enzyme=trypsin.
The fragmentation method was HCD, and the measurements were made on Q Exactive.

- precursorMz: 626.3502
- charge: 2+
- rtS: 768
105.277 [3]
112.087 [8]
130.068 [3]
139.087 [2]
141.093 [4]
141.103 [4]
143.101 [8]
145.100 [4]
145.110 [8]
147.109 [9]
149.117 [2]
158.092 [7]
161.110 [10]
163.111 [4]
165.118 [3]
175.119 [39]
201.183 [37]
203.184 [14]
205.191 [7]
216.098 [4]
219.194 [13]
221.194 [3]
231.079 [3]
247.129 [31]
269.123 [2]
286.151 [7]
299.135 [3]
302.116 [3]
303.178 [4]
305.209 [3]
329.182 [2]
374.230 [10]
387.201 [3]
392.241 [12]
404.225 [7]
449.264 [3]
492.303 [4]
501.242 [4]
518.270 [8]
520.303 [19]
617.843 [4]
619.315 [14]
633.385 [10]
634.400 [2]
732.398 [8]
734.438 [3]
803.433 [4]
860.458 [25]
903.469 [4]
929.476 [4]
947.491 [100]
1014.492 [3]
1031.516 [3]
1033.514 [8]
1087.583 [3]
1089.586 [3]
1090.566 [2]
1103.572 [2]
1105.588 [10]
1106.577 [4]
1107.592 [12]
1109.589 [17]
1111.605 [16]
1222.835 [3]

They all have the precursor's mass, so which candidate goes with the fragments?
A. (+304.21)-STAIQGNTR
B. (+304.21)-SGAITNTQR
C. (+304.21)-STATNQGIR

B
A count of matched b and y ions gives 3 for A, 13 for B and 3 for C.

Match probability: 99%
Ion assignments: 112.087 = immonium R-NH3 | 158.092 = y1-NH3 | 175.119 = y1 | 286.151 = y2-NH3 | 303.178 = y2 | 329.182 = internal ITN | 387.201 = y3-NH3 | 392.241 = b1 | 404.225 = y3 | 449.264 = b2 | 492.303 = a3 | 501.242 = y4-NH3 | 518.270 = y4 | 520.303 = b3 | 617.843 = parent-NH3²⁺ | 619.315 = y5 | 633.385 = b4 | 732.398 = y6 | 734.438 = b5 | 803.433 = y7 | 860.458 = y8